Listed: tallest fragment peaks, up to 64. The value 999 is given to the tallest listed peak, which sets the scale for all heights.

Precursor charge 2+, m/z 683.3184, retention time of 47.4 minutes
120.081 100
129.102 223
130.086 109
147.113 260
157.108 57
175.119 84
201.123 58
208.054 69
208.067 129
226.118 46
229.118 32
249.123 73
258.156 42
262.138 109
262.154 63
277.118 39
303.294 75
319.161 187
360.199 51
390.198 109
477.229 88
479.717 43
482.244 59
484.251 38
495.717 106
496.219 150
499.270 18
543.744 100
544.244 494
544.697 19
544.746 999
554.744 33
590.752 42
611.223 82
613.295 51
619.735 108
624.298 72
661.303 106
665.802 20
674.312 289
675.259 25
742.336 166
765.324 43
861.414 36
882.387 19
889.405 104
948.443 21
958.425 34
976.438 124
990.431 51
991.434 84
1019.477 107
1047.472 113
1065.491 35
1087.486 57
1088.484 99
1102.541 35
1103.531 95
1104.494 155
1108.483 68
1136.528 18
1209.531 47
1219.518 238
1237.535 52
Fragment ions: 147.113: y1 +K | 262.138: y2 +D | 319.161: y3 +G | 390.198: y4 +A | 477.229: y5 +S | 624.298: y6 +F | 882.387: y8 +EE | 1108.483: y10 +PE | 554.744: y10 2+ | 1209.531: y11 +T | 258.156: b2 +RT | 484.251: b4 +PE | 613.295: b5 +E | 742.336: b6 +E | 889.405: b7 +F | 976.438: b8 +S | 1047.472: b9 +A | 1104.494: b10 +G | 1219.518: b11 +D | 129.102: y1-H2O | 130.086: y1-NH3 | 958.425: b8-H2O | 479.717: b8-H2O 2+ | 543.744: b10-H2O 2+ | 544.244: b10-NH3 2+ | 861.414: a7 | 948.443: a8 | 1019.477: a9 | 674.312: precursor-H2O 2+ | 249.123: internal-EF-CO | 277.118: internal-EF | 120.081: Imm-F
Top candidate: RTPEEEFSAGDK
How sure: 99%
Mods: none
Chemical formula: C57H88N16O23
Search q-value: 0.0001
From protein: Ankyrin repeat domain-containing protein 11 (Ankrd11, E9Q4F7)
Position in protein: 1782-1793
Species: Mus musculus

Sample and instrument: Sample: Mus musculus. Sample conditions: strain: TSGFP trophoblast stem cell line; material: trophoblast stem cells; genotype: Tbl1x-3xFlag overexpression; treatment: PD0325901; dose: 3 µM; extract: anti-FLAG co-immunoprecipitation of nuclear extract, on-bead digest; method: Q Exactive HF. The sample was digested using trypsin. The experiment used HCD for fragmentation.